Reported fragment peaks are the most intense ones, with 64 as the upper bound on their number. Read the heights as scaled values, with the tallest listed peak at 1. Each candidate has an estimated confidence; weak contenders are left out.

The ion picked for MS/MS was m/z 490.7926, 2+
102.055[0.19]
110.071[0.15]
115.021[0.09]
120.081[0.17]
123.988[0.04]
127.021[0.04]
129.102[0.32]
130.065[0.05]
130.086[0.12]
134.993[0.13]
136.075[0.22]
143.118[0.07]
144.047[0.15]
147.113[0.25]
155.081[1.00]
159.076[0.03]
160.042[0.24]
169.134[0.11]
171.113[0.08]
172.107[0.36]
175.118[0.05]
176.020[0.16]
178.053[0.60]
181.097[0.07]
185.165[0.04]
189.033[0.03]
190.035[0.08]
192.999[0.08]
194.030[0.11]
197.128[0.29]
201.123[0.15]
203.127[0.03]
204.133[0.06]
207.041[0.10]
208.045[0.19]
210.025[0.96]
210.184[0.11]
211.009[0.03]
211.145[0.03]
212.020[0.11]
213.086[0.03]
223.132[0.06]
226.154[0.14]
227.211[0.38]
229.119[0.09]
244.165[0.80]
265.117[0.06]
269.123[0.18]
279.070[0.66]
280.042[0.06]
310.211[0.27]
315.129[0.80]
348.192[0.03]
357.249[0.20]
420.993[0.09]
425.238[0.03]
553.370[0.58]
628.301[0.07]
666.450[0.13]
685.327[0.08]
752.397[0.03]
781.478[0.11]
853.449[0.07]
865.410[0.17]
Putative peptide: not identified
Measured neutral mass: 979.571 Da

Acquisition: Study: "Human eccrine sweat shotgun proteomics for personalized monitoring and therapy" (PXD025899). The sample was prepared from Homo sapiens. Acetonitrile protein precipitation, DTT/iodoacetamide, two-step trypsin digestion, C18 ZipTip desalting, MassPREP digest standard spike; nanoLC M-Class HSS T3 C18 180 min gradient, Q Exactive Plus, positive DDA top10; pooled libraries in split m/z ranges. The sample: material: eccrine sweat; clinical group: healthy. Enzymatic digestion was performed using trypsin. The experiment used Q Exactive Plus as its mass spectrometer. The peak lists were processed by MaxQuant, which moves fragments of known charge to their 1+ m/z.